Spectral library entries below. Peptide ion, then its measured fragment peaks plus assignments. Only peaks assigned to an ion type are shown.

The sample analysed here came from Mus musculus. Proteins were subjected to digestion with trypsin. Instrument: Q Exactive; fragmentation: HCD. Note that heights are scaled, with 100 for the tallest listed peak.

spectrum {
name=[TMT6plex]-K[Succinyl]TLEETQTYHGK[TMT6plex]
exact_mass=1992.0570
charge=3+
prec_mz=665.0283
|m/z|Rel. Int.|annotation|
|---|---|---|
|101.072|5|imm. Q|
|102.056|8|imm. E|
|110.072|38|imm. H|
|136.076|16|imm. Y|
|187.144|2|int. TL-CO|
|195.087|4|int. HG|
|212.103|7|int. TQ-H2O|
|215.139|3|int. TL|
|230.114|5|int. TQ|
|230.171|28|tag ion|
|241.082|6|int. EE-H2O|
|243.134|4|int. LE|
|259.093|5|int. EE|
|273.136|3|int. YH-CO|
|285.682|37|y3(2+)|
|301.130|5|int. YH|
|313.151|5|int. TQT-H2O|
|327.706|4|b3-H2O(2+)|
|331.162|2|int. TQT|
|336.710|2|b3(2+)|
|367.213|2|y4(2+)|
|376.276|21|y1|
|433.298|100|y2|
|458.282|23|b1|
|473.256|3|y6-NH3(2+)|
|516.277|2|b6(2+)|
|532.291|2|y7(2+)|
|541.319|8|b2-H2O|
|559.330|27|b2|
|570.357|37|y3|
|644.418|6|a3|
|654.404|3|b3-H2O|
|659.023|2|prec-H2O(3+)|
|672.414|24|b3|
|733.421|12|y4|
|773.461|4|a4|
|801.456|24|b4|
|834.468|9|y5|
|902.504|3|a5|
|930.499|20|b5|
|945.501|2|y6-NH3|
|1013.536|4|b6-H2O|
|1031.550|6|b6|
|1159.610|3|b7|
|1242.642|3|b8-H2O|
}
Match confidence: 90%

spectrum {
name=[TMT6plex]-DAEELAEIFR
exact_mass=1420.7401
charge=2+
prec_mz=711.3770
|m/z|Rel. Int.|annotation|
|---|---|---|
|102.055|14|imm. E|
|112.087|9|imm. R-NH3|
|120.081|50|imm. F|
|158.092|26|y1-NH3|
|175.119|96|y1|
|201.087|19|int. AE|
|230.170|61|tag ion|
|243.134|6|int. EL|
|305.161|31|y2-NH3|
|314.171|11|int. ELA|
|322.187|12|y2|
|345.197|65|b1|
|388.238|11|a2|
|416.234|20|b2|
|435.271|43|y3|
|443.215|6|int. AEEL|
|517.282|11|a3|
|545.277|38|b3|
|564.315|7|y4|
|635.350|12|y5|
|646.325|11|a4|
|674.319|100|b4|
|748.434|21|y6|
|759.413|7|a5|
|787.403|54|b5|
|858.440|64|b6|
|877.476|18|y7|
|959.487|7|a7|
|987.481|69|b7|
|1006.520|8|y8|
|1077.556|45|y9|
|1100.559|7|b8|
}
Match confidence: 99%

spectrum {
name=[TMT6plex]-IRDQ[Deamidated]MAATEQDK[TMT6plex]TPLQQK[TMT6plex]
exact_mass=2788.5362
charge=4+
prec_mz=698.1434
|m/z|Rel. Int.|annotation|
|---|---|---|
|101.072|9|imm. Q|
|102.056|6|imm. E|
|230.171|100|tag ion|
|307.695|31|b3(2+)|
|372.216|20|b4(2+)|
|376.276|46|y1|
|437.737|9|b5(2+)|
|473.256|13|b6(2+)|
|487.309|11|y2-NH3|
|504.336|29|y2|
|508.773|7|b7(2+)|
|550.293|11|b8-H2O(2+)|
|559.299|8|b8(2+)|
|597.356|7|b3-NH3|
|614.384|11|b3|
|615.368|17|y3-NH3|
|616.328|8|b12(3+)|
|616.663|11|b12(3+)+i|
|623.820|6|b9(2+)|
|632.394|23|y3|
|650.009|8|b13(3+)|
|650.922|20|y7(2+)|
|708.436|6|y8(2+)|
|726.399|11|b4-NH3|
|745.363|13|b11(2+)|
|745.478|6|y4|
|745.863|14|b11(2+)+i|
|842.532|31|y5|
|857.441|8|b5-NH3|
|874.472|5|b5|
|928.480|5|b6-NH3|
|1016.544|7|b7|
|1489.712|6|b11|
|1490.714|7|b11+i|
}
Match confidence: 99%